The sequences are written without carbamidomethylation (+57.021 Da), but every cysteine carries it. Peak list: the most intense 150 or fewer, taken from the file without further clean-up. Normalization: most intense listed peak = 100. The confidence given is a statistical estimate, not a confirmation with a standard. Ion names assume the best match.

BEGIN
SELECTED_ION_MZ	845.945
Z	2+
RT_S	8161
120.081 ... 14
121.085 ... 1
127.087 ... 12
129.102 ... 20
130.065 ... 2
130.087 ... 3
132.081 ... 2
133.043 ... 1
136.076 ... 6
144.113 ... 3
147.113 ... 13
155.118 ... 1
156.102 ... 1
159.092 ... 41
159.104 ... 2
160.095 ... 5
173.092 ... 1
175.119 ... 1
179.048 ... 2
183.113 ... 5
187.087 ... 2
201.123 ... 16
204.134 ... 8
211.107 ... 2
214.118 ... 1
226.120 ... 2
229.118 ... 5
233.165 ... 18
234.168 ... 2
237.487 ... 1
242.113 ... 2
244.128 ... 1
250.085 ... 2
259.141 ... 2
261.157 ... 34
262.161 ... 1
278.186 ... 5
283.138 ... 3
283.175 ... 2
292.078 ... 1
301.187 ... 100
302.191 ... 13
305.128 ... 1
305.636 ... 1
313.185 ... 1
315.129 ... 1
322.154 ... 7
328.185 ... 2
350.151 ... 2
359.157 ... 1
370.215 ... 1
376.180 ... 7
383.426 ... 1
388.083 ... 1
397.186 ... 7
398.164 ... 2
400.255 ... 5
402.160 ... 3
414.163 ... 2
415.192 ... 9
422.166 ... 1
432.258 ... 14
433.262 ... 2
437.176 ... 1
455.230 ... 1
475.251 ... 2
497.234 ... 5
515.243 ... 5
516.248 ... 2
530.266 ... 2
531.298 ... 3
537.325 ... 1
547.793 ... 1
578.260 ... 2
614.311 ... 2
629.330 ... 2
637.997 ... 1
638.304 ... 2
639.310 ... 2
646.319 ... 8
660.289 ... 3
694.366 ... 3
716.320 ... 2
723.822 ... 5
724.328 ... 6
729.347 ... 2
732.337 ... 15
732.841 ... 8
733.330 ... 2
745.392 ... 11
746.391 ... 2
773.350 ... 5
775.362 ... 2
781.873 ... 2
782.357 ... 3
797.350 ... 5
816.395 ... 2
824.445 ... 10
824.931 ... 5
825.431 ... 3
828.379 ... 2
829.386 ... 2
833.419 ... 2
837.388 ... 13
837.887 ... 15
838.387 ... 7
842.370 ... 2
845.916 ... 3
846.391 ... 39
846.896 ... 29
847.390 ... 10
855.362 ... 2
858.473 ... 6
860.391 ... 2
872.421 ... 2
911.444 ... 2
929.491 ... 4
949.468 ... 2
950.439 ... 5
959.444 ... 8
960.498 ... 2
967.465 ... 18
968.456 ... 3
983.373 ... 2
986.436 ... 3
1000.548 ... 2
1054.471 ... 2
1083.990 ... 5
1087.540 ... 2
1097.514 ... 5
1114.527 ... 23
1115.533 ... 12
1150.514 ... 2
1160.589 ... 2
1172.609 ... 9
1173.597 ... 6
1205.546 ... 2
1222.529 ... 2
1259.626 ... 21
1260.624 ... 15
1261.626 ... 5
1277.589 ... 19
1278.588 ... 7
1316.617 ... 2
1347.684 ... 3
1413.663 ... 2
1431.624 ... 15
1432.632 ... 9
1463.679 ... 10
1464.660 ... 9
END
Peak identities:
147.113 y1 +K
204.134 y2 +G
301.187 y3 +P
400.255 y4 +V
531.298 y5 +M
646.319 y6 +D
745.392 y7 +V
858.473 y8 +I
1000.548 y10 +AA
1259.626 y13 +SGD
694.366 y14++ +K
432.258 b3 +(carb)-FLK
833.419 b8
1160.589 b11 +IVD
129.102 y1-H2O
130.087 y1-NH3
283.175 y3-H2O
816.395 b8-NH3
315.129 int GDAA
328.185 int IVD
120.081 immonium F
121.085 immonium F iso1
302.191 y3 iso1
433.262 b3 iso1
746.391 y7 iso1
1260.624 y13 iso1
1261.626 y13 iso2
ID: (carb)-FLKSGDAAIVDMVPGK - very strong
Modifications: carbamylation on the N-terminus | Chemical formula: C75H123N19O23S | Explained intensity: 30% | Cleavages seen: 11 of 15 | Residues the ladder does not order: F1-L2, S4-D6

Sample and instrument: The sample material stems from Homo sapiens. Digested with trypsin. Method used for fragmentation: HCD.